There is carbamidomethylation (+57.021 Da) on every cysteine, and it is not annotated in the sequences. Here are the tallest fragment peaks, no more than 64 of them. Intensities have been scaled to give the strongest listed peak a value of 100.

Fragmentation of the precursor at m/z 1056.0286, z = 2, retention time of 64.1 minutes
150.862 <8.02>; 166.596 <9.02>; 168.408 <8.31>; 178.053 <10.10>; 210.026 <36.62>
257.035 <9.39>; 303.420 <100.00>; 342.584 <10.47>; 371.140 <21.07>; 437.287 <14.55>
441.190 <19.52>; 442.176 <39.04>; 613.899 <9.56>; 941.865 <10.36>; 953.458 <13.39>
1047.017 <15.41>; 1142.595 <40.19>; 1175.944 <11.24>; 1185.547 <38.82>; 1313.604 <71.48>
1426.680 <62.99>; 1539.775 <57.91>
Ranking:
1. QQMALLIQMTATSSTETTR, 90%
Modified residues: none; Formula: C86H151N25O32S2; Monoisotopic mass: 2110.0398 Da; Precursor mass error: +1.3 ppm; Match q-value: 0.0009; Neutral mass: 2110.043 Da
Fragment matches: y12 = 1313.60, y13 = 1426.68, y14 = 1539.78, b4-NH3 = 442.18, y11 = 1185.55, b3-NH3 = 371.14, b4-H2O = 441.19, prec-H2O 2+ = 1047.02, y9 = 953.46

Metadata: Species sampled: Drosophila virilis. The peptides result from digestion with trypsin. Measured on Q Exactive HF (HCD).